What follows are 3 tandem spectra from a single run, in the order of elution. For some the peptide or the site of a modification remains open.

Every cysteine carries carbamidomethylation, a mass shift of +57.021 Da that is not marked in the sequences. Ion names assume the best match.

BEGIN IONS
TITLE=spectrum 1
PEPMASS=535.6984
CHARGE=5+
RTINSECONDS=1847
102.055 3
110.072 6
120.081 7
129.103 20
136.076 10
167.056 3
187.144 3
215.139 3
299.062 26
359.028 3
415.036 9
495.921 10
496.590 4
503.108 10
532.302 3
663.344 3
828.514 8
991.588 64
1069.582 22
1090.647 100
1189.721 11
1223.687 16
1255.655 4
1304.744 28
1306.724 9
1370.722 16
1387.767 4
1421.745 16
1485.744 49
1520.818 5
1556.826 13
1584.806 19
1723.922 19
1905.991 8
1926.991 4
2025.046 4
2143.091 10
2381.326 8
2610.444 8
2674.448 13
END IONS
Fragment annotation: y7 at 828.51, y8 at 991.59, y9 at 1090.65, y10 at 1189.72, y11 at 1304.74, b11 at 1223.69, b12 at 1370.72, b13 at 1485.74, b13+++ at 495.92, b14 at 1584.81, b12-CH4SO at 1306.72, b13-CH4SO at 1421.75, b14-CH4SO at 1520.82, a14 at 1556.83, parent at 2674.45, imm. E at 102.06, imm. H at 110.07, imm. Y at 136.08
Possible peptides:
1) TEHAKRKTVTAM[+15.9949]DVVYALKRQGR 85%
Elemental formula: C114H196N38O34S
Precursor mass error: +2.2 ppm

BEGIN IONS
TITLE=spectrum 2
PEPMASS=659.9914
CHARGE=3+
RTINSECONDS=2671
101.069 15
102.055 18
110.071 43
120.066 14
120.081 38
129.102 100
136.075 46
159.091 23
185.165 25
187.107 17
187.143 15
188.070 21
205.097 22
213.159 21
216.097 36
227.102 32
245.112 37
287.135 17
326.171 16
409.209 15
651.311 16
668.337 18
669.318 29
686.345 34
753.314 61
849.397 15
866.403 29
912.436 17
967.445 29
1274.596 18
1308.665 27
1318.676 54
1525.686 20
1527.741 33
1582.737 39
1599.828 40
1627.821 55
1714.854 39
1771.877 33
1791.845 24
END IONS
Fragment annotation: y1 at 120.07, y7 at 753.31, y8 at 866.40, y9 at 967.45, b2 at 216.10, b3 at 287.14, b7 at 686.35, b9 at 912.44, y1-H2O at 102.06, y12-H2O at 1274.60, b7-H2O at 668.34, b7-NH3 at 669.32, internal PEV at 326.17, imm. Q at 101.07
Possible peptides:
1) TNAQTGLPEVTIGKCSSNT 90%
Elemental formula: C80H136N24O32S
Precursor mass error: +2.6 ppm
Protein's organism: Mus musculus

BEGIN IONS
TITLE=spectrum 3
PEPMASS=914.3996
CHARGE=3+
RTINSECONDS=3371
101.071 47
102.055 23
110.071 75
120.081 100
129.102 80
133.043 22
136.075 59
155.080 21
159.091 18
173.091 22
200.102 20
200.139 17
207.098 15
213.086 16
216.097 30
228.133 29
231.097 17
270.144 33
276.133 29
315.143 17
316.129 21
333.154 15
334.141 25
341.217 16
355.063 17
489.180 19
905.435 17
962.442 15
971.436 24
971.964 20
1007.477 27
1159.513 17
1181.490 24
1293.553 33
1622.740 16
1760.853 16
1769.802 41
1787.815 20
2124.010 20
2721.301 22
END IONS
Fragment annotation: y2 at 207.10, y4++ at 216.10, y6++ at 333.15, b9 at 1007.48, y11-NH3 at 1293.55, y16-H2O++ at 971.44, a1 at 101.07, imm. E at 102.06, imm. H at 110.07, imm. F at 120.08, imm. C(cam) at 133.04, imm. Y at 136.08
Possible peptides:
1) QQTHTGEKPYTCHYCGKSFSHTS 35%
2) TVFQKNKNSSDFSSGDGSNFCTQW 20%
The evidence is split between these peptides.

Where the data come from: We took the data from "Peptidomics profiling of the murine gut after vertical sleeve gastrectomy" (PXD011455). The origin of the sample is Mus musculus. Experimental condition: extract: 80% acetonitrile supernatant, HLB solid phase extraction, reduced and alkylated peptides. The peptides under study were measured in the absence of a protease digestion step. The data come from Q Exactive.